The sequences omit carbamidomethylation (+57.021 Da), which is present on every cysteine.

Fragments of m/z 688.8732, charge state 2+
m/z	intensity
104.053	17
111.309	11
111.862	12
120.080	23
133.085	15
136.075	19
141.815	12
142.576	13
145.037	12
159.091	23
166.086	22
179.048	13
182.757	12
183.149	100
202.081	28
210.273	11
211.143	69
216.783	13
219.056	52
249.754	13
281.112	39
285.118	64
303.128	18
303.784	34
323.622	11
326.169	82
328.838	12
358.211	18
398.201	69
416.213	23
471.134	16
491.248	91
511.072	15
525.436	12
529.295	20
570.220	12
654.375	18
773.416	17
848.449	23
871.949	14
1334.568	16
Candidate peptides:
  NSTIIFPLPIDF - 0.99
Precursor error: -5.0 ppm; Intensity explained: 48%; Measured neutral mass: 1375.732 Da; Termini: one end was not made by the enzyme
Explained peaks: 120.080 [imm F]; 166.086 [y1]; 202.081 [b2]; 281.112 [y2]; 285.118 [b3-H2O]; 303.128 [b3]; 326.169 [internal PID]; 358.211 [internal IFP]; 398.201 [b4-H2O]; 416.213 [b4]; 491.248 [y4]; 529.295 [b5]; 773.416 [b7]; 848.449 [y7]

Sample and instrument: Source organism: Actinia fragacea. Recorded for this sample: extract: SDT buffer protein extract, trypsin digest. Cleavage enzyme: trypsin. For these measurements the instrument was Q Exactive HF and fragmentation was done by HCD.